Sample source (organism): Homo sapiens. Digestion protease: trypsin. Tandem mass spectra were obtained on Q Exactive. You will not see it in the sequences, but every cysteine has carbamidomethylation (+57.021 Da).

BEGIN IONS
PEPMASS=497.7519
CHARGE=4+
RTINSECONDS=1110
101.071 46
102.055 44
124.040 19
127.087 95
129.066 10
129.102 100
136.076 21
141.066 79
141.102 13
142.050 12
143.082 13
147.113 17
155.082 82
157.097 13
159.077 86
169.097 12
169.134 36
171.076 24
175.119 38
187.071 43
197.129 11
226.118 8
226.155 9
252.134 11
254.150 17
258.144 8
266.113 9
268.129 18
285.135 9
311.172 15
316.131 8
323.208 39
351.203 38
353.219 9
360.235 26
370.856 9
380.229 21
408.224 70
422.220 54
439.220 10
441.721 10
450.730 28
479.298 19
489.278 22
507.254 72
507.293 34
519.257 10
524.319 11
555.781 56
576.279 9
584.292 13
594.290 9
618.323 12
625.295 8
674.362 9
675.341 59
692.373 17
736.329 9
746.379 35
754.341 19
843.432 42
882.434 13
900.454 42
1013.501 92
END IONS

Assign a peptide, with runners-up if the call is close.
GEPGPVGVQGPP(+15.99)GPAGEEGKR (good)

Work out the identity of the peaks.
101.071	immonium Q
102.055	immonium E
127.087	int PG-CO
129.066	int AG
129.102	int VG-CO
141.102	int PA-CO
143.082	int P(+15.99)G-CO
155.082	int PG
157.097	int VG
159.077	a2
169.097	int PA
169.134	int PV-CO
171.076	int P(+15.99)G
175.119	y1
187.071	b2
197.129	int PV
226.118	int GPA
252.134	int PGP
254.150	int GPV
266.113	b3-H2O
268.129	int GPP(+15.99)
311.172	int GPVG
351.203	int PGPV
353.219	int PVGV
360.235	y3
370.856	y11^3
408.224	int PGPVG
422.220	y8^2
441.721	y9-H2O^2
450.730	y9^2
489.278	y4
507.254	y10^2
507.293	int PGPVGV
519.257	b6-H2O
555.781	y11^2
576.279	b7-H2O
584.292	y12^2
594.290	b7
618.323	y5
675.341	y6
746.379	y7
843.432	y8
900.454	y9
1013.501	y10

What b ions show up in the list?
b2 and b7.

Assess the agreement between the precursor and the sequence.
The theoretical value, m/z 497.7513, yields a relative error of +1.3 ppm.

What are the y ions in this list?
y1, y3, y4, y5, y6, y7, y8, y9, y10, y11 and y12.